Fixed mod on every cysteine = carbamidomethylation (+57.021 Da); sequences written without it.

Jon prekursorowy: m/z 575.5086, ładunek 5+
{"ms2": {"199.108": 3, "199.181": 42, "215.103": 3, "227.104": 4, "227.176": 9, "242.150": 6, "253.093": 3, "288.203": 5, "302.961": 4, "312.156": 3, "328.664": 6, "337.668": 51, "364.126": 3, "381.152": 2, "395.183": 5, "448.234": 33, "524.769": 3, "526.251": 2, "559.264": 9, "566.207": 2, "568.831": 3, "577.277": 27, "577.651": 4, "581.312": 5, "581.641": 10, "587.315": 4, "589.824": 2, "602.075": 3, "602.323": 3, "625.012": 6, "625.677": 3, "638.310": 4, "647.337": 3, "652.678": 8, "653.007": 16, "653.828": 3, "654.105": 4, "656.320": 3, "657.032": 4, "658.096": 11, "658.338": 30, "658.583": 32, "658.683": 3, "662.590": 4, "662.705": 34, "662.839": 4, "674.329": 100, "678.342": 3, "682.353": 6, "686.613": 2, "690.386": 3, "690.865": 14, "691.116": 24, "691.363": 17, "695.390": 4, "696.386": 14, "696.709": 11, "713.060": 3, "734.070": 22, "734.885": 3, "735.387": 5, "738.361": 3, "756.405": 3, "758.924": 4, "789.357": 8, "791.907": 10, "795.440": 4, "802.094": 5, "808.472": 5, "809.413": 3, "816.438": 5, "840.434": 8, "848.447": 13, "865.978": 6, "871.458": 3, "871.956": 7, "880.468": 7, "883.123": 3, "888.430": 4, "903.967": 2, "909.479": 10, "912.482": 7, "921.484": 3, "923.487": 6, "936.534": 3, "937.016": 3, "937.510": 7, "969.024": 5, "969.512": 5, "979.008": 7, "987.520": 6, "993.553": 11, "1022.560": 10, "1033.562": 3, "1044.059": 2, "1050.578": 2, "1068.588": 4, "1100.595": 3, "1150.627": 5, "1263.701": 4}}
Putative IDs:
- LIQDHMAKLQLNLRPVDVDPECLR (firm)
PTMs: only the fixed ones; Chemical formula: C124H209N37O37S2; Bond coverage: 17 of 23; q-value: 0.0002; Taxon: Homo sapiens; Precursor neutral mass: 2872.507 Da
Peak labels:
internal PE-CO	199.108
a2	199.181
internal VD	215.103
internal PE	227.104
b2	227.176
internal IQ	242.150
internal DH	253.093
y2	288.203
internal PVD	312.156
y5-H2O++	328.664
y5++	337.668
internal QDH	381.152
y6++	395.183
y3	448.234
internal PVDVD	526.251
y4-H2O	559.264
y4	577.277
b10-NH3++	581.312
b10++	589.824
y5-H2O	656.320
b17+++	662.705
y5	674.329
y11++	678.342
b19+++	734.070
y12++	734.885
y12++ 13C	735.387
b6	738.361
y19+++	756.405
y6	789.357
y13++	791.907
y20+++	802.094
y21+++	840.434
y14++	848.447
y22+++	883.123
y7	888.430
y15-NH3++	903.967
y15++	912.482
y16++	969.024
b17++	993.553
b9-NH3	1033.562
b9	1050.578
y18++	1068.588
b19++	1100.595

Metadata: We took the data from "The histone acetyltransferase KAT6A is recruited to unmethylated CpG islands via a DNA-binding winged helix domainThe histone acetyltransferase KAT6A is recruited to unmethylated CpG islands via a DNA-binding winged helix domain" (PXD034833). Taxonomy: Homo sapiens. Recorded for this sample: strain: HEK293; material: cells; extract: FLAG immunoprecipitation. Cleavage enzyme: trypsin. Tandem mass spectra were obtained on Q Exactive HF by means of HCD fragmentation.